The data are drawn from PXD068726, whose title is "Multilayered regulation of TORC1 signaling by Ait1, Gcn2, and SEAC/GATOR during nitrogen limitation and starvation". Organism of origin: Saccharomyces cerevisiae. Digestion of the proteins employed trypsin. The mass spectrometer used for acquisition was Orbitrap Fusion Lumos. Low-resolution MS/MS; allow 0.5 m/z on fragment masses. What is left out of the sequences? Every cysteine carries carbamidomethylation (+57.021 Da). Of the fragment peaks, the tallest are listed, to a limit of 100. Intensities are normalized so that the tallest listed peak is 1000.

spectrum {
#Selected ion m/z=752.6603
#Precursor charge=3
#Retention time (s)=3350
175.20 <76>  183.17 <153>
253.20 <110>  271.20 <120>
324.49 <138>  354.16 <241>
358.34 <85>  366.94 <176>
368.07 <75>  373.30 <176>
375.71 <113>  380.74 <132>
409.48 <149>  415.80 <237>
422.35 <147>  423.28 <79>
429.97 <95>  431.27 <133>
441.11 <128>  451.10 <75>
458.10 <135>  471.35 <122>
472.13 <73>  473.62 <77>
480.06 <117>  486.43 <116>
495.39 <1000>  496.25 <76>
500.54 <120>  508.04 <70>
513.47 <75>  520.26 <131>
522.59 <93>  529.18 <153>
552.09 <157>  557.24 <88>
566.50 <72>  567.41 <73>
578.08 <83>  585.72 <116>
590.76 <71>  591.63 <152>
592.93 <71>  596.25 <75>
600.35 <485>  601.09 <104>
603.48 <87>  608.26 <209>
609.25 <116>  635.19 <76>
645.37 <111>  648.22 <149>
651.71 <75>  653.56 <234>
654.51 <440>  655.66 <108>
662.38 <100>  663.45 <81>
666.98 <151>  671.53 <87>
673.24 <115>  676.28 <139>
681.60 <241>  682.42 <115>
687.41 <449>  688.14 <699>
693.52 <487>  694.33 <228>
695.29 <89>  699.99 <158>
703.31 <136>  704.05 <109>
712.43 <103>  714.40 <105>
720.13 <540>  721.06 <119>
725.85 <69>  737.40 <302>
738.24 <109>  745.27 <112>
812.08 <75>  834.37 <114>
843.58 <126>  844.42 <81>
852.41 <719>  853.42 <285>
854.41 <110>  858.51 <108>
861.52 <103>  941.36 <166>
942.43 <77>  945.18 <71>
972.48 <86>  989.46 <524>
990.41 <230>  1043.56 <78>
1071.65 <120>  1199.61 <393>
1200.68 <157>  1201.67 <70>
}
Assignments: 175.20 -> y(1) | 608.26 -> y(6) | 737.40 -> y(7) | 852.41 -> y(8) | 989.46 -> y(9) | 495.39 -> y(9)^2+ | 552.09 -> y(10)^2+ | 1199.61 -> y(11) | 600.35 -> y(11)^2+ | 271.20 -> b(2) | 676.28 -> b(5) | 422.35 -> b(6)^2+ | 834.37 -> y(8)-18 | 972.48 -> y(9)-17 | 253.20 -> b(2)-18 | 354.16 -> b(3)-98 | 745.27 -> b(6)-98 | 373.30 -> b(6)-98^2+ | 720.13 -> precursor-98^3+ | 738.24 -> y(7) 13C | 853.42 -> y(8) 13C | 990.41 -> y(9) 13C | 1200.68 -> y(11) 13C
ID: RNT(ph)SHS(ph)ITPIHDESTSASR [55%]; or RNTS(ph)HS(ph)ITPIHDESTSASR [40%]
Protein's organism: Saccharomyces cerevisiae | Observed mass: 2254.959 Da